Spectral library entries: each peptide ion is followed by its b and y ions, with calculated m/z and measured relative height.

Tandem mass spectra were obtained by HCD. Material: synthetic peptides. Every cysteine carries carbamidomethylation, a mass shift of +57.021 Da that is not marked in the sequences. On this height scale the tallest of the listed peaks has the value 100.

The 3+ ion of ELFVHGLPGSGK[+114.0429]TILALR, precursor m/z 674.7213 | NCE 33
175.119 (18)(y1) 243.134 (20)(b2) 288.203 (8)(y2) 359.240 (26)(y3) 390.202 (19)(b3)
464.801 (6)(y7²⁺) 472.324 (48)(y4) 489.271 (6)(b4) 493.311 (4)(y8²⁺) 585.408 (44)(y5)
613.864 (45)(y11²⁺) 626.330 (10)(b5) 683.351 (21)(b6) 686.456 (100)(y6) 767.447 (21)(y14²⁺)
796.435 (40)(b7) 890.515 (7)(y16²⁺) 928.594 (4)(y7) 950.509 (5)(b9) 985.615 (7)(y8)
1072.647 (7)(y9) 1094.563 (7)(b11) 1129.669 (8)(y10) 1226.722 (21)(y11) 1396.827 (4)(y13)

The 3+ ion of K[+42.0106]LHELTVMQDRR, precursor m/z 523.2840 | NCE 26
166.114 (30)(y2²⁺) 175.119 (5)(y1) 284.197 (9)(b2) 331.220 (5)(y2) 421.256 (5)(b3)
453.235 (2)(y7²⁺) 509.777 (10)(y8²⁺) 550.298 (3)(b4) 574.306 (24)(y4) 642.828 (100)(y10²⁺)
697.366 (4)(b11²⁺) 699.370 (22)(y11²⁺) 764.430 (1)(b6) 863.499 (2)(b7) 1237.625 (10)(b10)

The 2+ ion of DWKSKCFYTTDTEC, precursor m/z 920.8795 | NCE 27
179.048 (100)(y1) 302.114 (23)(b2) 308.091 (31)(y2) 409.139 (29)(y3) 430.208 (8)(b3)
517.241 (16)(b4) 524.166 (11)(y4) 608.776 (5)(b9²⁺) 625.213 (16)(y5) 645.336 (15)(b5)
659.300 (12)(b10²⁺) 716.814 (36)(b11²⁺) 726.261 (24)(y6) 767.338 (20)(b12²⁺) 770.326 (30)(y12²⁺)
805.366 (13)(b6) 831.859 (56)(b13²⁺) 863.366 (48)(y13²⁺) 889.324 (18)(y7) 952.435 (27)(b7)
1036.393 (6)(y8) 1115.498 (46)(b8) 1196.423 (4)(y9) 1216.546 (30)(b9) 1317.593 (20)(b10)
1324.518 (7)(y10) 1411.550 (25)(y11) 1432.620 (25)(b11) 1533.668 (12)(b12) 1539.645 (7)(y12)
1662.710 (15)(b13)

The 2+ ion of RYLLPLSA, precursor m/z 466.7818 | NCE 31
177.087 (40)(y2) 320.172 (2)(b2) 322.200 (3)(b5²⁺) 387.224 (4)(y4) 433.256 (12)(b3)
546.340 (100)(b4) 643.393 (4)(b5) 756.477 (44)(b6) 843.509 (3)(b7)

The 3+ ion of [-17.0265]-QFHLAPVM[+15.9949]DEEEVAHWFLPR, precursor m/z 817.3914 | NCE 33
175.119 (8)(y1) 272.172 (21)(y2) 385.256 (12)(y3) 396.167 (100)(b3) 428.235 (11)(y6²⁺)
462.226 (1)(b8²⁺) 463.753 (2)(y7²⁺) 509.251 (60)(b4) 513.288 (3)(y8²⁺) 532.324 (20)(y4)
580.288 (45)(b5) 706.852 (3)(y11²⁺) 718.404 (27)(y5) 764.365 (2)(y12²⁺) 776.409 (7)(b7)
837.883 (7)(y13²⁺) 855.462 (22)(y6) 866.885 (2)(b15²⁺) 887.417 (2)(y14²⁺) 923.444 (3)(b8)
926.500 (19)(y7) 935.943 (30)(y15²⁺) 971.462 (14)(y16²⁺) 1025.568 (9)(y8) 1028.004 (3)(y17²⁺)
1154.611 (7)(y9) 1167.514 (2)(b10) 1283.653 (4)(y10) 1412.696 (2)(y11) 1527.723 (3)(y12)
1674.758 (2)(y13)

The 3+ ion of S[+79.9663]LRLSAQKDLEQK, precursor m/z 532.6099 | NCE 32
147.113 (37)(y1) 259.153 (5)(y4²⁺) 275.171 (38)(y2) 380.714 (19)(y6²⁺) 404.214 (11)(y3)
437.191 (5)(b3) 444.743 (3)(y7²⁺) 480.261 (17)(y8²⁺) 517.298 (36)(y4) 523.777 (3)(y9²⁺)
540.266 (6)(b9²⁺) 550.275 (5)(b4) 580.320 (4)(y10²⁺) 596.808 (2)(b10²⁺) 632.325 (100)(y5)
637.307 (7)(b5) 658.370 (5)(y11²⁺) 661.329 (3)(b11²⁺) 708.344 (13)(b6) 725.359 (6)(b12²⁺)
760.420 (51)(y6) 836.403 (13)(b7) 888.479 (4)(y7) 959.516 (2)(y8)

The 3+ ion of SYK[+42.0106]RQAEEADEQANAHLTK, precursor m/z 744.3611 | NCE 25
147.113 (24)(y1) 248.160 (51)(y2) 361.245 (21)(y3) 453.227 (23)(b7²⁺) 517.749 (22)(b8²⁺)
563.778 (22)(y10²⁺) 569.341 (25)(y5) 599.297 (25)(y11²⁺) 610.781 (64)(b10²⁺) 675.302 (67)(b11²⁺)
683.383 (75)(y6) 739.331 (63)(b12²⁺) 754.421 (100)(y7) 867.390 (20)(b15²⁺) 882.479 (58)(y8)
905.448 (45)(b7) 935.919 (61)(b16²⁺) 992.461 (63)(b17²⁺) 1011.522 (21)(y9) 1042.985 (82)(b18²⁺)
1105.527 (21)(b9) 1126.549 (30)(y10) 1197.586 (23)(y11)

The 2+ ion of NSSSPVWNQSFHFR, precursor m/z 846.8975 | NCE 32
175.119 (58)(y1) 202.082 (56)(b2) 322.187 (21)(y2) 459.246 (15)(y3) 473.199 (15)(b5)
606.315 (16)(y4) 659.328 (59)(y10²⁺) 693.347 (34)(y5) 702.844 (19)(y11²⁺) 821.405 (24)(y6)
935.448 (53)(y7) 1121.528 (70)(y8) 1220.596 (20)(y9) 1317.649 (100)(y10) 1404.681 (15)(y11)
1491.713 (15)(y12)

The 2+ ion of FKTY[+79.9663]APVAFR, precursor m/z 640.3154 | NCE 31
175.119 (7)(y1) 276.171 (32)(b2) 322.187 (4)(y2) 377.218 (6)(b3) 393.224 (12)(y3)
492.293 (1)(y4) 502.734 (5)(y8²⁺) 566.781 (37)(y9²⁺) 589.346 (27)(y5) 620.248 (3)(b4)
660.383 (16)(y6) 691.285 (5)(b5) 887.406 (2)(b7) 903.412 (24)(y7) 958.443 (2)(b8)
1004.460 (100)(y8) 1132.555 (1)(y9)

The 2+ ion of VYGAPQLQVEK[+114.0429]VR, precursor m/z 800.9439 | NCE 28
175.119 (9)(y1) 263.139 (9)(b2) 320.160 (31)(b3) 391.198 (13)(b4) 516.325 (4)(y3)
605.849 (100)(y9²⁺) 616.309 (8)(b6) 641.367 (8)(y10²⁺) 645.368 (9)(y4) 669.878 (7)(y11²⁺)
744.436 (14)(y5) 751.410 (9)(y12²⁺) 872.495 (14)(y6) 985.579 (17)(y7) 1113.637 (5)(y8)
1210.690 (75)(y9) 1338.749 (8)(y11)

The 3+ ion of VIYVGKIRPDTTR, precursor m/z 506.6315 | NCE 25
213.160 (15)(b2) 376.223 (4)(b3) 377.214 (2)(y3) 429.743 (1)(y7²⁺) 493.791 (1)(y8²⁺)
522.301 (19)(y9²⁺) 571.836 (17)(y10²⁺) 653.367 (100)(y11²⁺) 709.909 (8)(y12²⁺)

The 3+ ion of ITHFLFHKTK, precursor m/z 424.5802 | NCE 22
147.113 (2)(y1) 215.139 (20)(b2) 248.160 (6)(y2) 257.161 (4)(y4²⁺) 330.695 (2)(y5²⁺)
352.198 (4)(b3) 376.255 (6)(y3) 448.742 (3)(b7²⁺) 460.771 (15)(y7²⁺) 499.266 (3)(b4)
512.790 (3)(b8²⁺) 513.314 (8)(y4) 529.301 (100)(y8²⁺) 563.314 (3)(b9²⁺) 579.825 (85)(y9²⁺)
612.350 (3)(b5) 660.383 (4)(y5) 759.419 (2)(b6) 773.467 (5)(y6) 920.535 (6)(y7)

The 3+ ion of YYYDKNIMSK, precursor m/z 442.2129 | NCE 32
147.113 (50)(y1) 234.145 (100)(y2) 327.134 (24)(b2) 360.707 (17)(y6²⁺) 365.185 (61)(y3)
418.221 (26)(y7²⁺) 478.269 (24)(y4) 499.752 (59)(y8²⁺) 581.284 (22)(y9²⁺) 592.312 (35)(y5)
720.407 (28)(y6) 835.434 (46)(y7) 847.362 (4)(b6) 998.498 (9)(y8)

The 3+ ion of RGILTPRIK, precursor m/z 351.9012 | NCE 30
147.113 (3)(y1) 214.130 (4)(b2) 257.179 (16)(y4²⁺) 260.197 (2)(y2) 271.176 (2)(b5²⁺)
307.703 (3)(y5²⁺) 327.214 (73)(b3) 397.753 (9)(b7²⁺) 416.298 (6)(y3) 440.298 (69)(b4)
454.295 (2)(b8²⁺) 513.351 (100)(y4) 541.346 (4)(b5) 614.398 (17)(y5) 727.482 (1)(y6)